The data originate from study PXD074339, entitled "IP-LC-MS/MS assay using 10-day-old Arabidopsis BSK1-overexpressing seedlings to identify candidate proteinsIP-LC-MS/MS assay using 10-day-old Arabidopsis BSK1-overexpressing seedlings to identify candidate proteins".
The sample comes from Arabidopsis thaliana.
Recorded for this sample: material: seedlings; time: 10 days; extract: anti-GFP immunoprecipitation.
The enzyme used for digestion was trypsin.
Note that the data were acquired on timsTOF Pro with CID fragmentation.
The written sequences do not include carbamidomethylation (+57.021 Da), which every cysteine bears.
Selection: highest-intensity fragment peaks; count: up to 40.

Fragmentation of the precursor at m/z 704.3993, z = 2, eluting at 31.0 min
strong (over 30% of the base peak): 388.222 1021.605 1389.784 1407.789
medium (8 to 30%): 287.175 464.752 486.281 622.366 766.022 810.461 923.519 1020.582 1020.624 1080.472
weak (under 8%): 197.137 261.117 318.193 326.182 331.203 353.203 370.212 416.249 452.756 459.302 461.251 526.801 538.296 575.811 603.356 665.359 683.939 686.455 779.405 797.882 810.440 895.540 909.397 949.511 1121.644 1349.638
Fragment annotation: 459.302 = y4, 622.366 = y5 +Y, 810.440 = y7 +ST, 923.519 = y8 +L, 1020.582 = y9 +P, 1121.644 = y10 +T, 287.175 = b3 +TGK, 388.222 = b4 +T, 949.511 = b9, 353.203 = y6-H2O^2, 370.212 = b4-H2O
Proposed sequence: TGKTPLSTYLAQK
Match probability: 0.75
Next best: TGKTPLSTYIAQK - 0.25